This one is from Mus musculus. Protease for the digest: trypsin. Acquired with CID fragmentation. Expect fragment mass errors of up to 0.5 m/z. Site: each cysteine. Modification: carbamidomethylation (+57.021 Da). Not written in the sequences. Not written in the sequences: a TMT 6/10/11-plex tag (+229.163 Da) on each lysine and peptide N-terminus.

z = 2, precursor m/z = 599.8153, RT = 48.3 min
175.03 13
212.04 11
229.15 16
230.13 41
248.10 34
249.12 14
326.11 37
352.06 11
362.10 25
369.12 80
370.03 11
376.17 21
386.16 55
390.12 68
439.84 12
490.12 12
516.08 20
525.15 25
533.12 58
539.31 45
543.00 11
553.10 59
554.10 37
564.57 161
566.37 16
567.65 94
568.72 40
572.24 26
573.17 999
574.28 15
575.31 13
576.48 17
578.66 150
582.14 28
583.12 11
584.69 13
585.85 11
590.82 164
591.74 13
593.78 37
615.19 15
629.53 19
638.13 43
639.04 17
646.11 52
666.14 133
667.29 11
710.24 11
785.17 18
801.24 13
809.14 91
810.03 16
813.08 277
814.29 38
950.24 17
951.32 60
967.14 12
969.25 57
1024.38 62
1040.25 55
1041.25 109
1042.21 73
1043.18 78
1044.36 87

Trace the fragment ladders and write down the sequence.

Precursor m/z 599.8153 at 2+ works out to 1197.616 Da neutral mass.

y series, read from the C-terminus, beginning at water plus a proton (19.018):
y 386.16: +367.14 = unidentified residues
y 533.12: +146.96 = F
y 646.11: +112.99 = L/I
y 809.14: +163.03 = Y
From the last y ion to the whole peptide (MH+): 389.48 = C(+57.02) with the terminal +229.16

With a proton (1.007) as the starting point, the b ladder from the N-terminus reads:
b1 390.12: +389.11 = C(+57.02) with the terminal +229.16
b2 553.10: +162.98 = Y
b3 666.14: +113.04 = L/I
b4 813.08: +146.94 = F
b 1024.38: +211.30 = a gap that fits N + P (order open)
Going from the last b ion to the whole peptide (MH+ minus water): 156.23 = R

So far the sequence reads CYLF[211.30 Da]R, with masses in place of the unread parts. Leu and Ile weigh the same, so both are written L.

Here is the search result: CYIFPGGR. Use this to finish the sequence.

PGG weighs 211.096, for the gap of 211.30.
Its calculated mass is 1197.617 Da, and the precursor gives 1197.616.

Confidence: 99%
Annotated peaks:
362.10 → a1+
369.12 → y4-NH3+
370.03 → y4-NH3+ M+1
386.16 → y4+
390.12 → b1+
516.08 → y5-NH3+
525.15 → a2+
533.12 → y5+
553.10 → b2+
590.82 → prec-H2O++
638.13 → a3+
646.11 → y6+
666.14 → b3+
667.29 → b3+ M+1
809.14 → y7+
810.03 → y7+ M+1
813.08 → b4+
1024.38 → b7+